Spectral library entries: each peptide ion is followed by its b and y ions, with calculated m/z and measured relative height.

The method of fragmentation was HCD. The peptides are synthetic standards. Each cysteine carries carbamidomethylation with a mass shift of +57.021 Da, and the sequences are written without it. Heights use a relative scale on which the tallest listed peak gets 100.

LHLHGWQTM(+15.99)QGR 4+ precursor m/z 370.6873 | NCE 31
175.119: 34 = y(1) / 232.140: 69 = y(2) / 251.150: 99 = b(2) / 279.661: 3 = b(5)²⁺ /
360.199: 100 = y(3) / 364.234: 12 = b(3) / 372.701: 18 = b(6)²⁺ / 436.730: 30 = b(7)²⁺ /
487.254: 10 = b(8)²⁺ / 501.293: 3 = b(4) / 507.234: 4 = y(4) / 558.315: 8 = b(5) /
744.394: 15 = b(6)

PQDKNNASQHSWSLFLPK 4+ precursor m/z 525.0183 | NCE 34
147.113: 39 = y(1) / 226.119: 18 = b(2) / 244.166: 100 = y(2) / 341.146: 9 = b(3) /
357.250: 16 = y(3) / 374.176: 8 = b(10)³⁺ / 403.187: 9 = b(11)³⁺ / 469.241: 5 = b(4) /
492.231: 4 = b(9)²⁺ / 494.224: 8 = b(13)³⁺ / 504.318: 10 = y(4) / 557.806: 7 = y(9)²⁺ /
560.760: 9 = b(10)²⁺ / 586.309: 4 = y(15)³⁺ / 604.276: 12 = b(11)²⁺ / 617.402: 6 = y(5) /
665.351: 14 = y(11)²⁺ / 697.316: 8 = b(12)²⁺ / 697.326: 8 = b(6) / 704.434: 25 = y(6) /
740.832: 19 = b(13)²⁺ / 757.891: 4 = y(13)²⁺ / 797.374: 18 = b(14)²⁺ / 814.913: 4 = y(14)²⁺ /
870.908: 9 = b(15)²⁺ / 890.513: 9 = y(7) / 977.545: 11 = y(8) / 983.454: 5 = b(9)

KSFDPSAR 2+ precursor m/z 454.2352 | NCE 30
175.119: 8 = y(1) / 215.624: 1 = y(4)²⁺ / 216.134: 4 = b(2) / 333.188: 1 = y(3) /
363.203: 1 = b(3) / 430.241: 100 = y(4) / 478.230: 11 = b(4) / 545.268: 6 = y(5) /
692.336: 21 = y(6) / 733.352: 1 = b(7) / 779.368: 52 = y(7)

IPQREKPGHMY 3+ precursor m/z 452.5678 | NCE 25
182.081: 5 = y(1) / 302.631: 2 = y(5)²⁺ / 313.122: 4 = y(2) / 376.724: 2 = b(6)²⁺ /
522.291: 15 = b(9)²⁺ / 573.280: 8 = y(9)²⁺ / 587.811: 4 = b(10)²⁺ / 604.255: 8 = y(5) /
621.806: 100 = y(10)²⁺ / 752.441: 2 = b(6)

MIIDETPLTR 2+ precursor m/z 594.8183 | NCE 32
175.119: 7 = y(1) / 245.132: 36 = b(2) / 276.167: 1 = y(2) / 358.216: 2 = b(3) /
389.251: 1 = y(3) / 472.756: 1 = y(8)²⁺ / 473.243: 2 = b(4) / 486.303: 21 = y(4) /
587.351: 19 = y(5) / 602.285: 1 = b(5) / 716.394: 29 = y(6) / 831.421: 68 = y(7) /
944.505: 100 = y(8) / 1057.589: 7 = y(9)